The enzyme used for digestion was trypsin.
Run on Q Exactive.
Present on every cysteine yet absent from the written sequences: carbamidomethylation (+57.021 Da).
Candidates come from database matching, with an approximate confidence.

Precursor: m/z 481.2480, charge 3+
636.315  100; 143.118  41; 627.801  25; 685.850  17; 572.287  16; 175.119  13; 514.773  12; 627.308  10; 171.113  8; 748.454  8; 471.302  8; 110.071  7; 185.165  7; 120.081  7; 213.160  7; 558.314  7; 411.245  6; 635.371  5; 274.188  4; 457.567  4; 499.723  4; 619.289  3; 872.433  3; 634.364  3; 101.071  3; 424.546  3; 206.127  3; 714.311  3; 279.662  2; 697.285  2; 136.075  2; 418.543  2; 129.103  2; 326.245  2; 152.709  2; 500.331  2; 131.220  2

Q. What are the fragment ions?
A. 101.071 (imm. Q) | 110.071 (imm. H) | 120.081 (imm. F) | 143.118 (a(2)) | 171.113 (b(2)) | 175.119 (y(1)) | 206.127 (y(3)++) | 274.188 (y(2)) | 279.662 (y(4)++) | 411.245 (y(3)) | 424.546 (y(10)+++) | 457.567 (y(11)+++) | 514.773 (y(8)++) | 558.314 (y(4)) | 572.287 (y(9)++) | 627.308 (y(10)-H2O++) | 627.801 (y(10)-NH3++) | 636.315 (y(10)++) | 685.850 (y(11)++) | 872.433 (y(7))

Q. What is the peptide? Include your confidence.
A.
- AVQDRANEFHVR: very high, 99%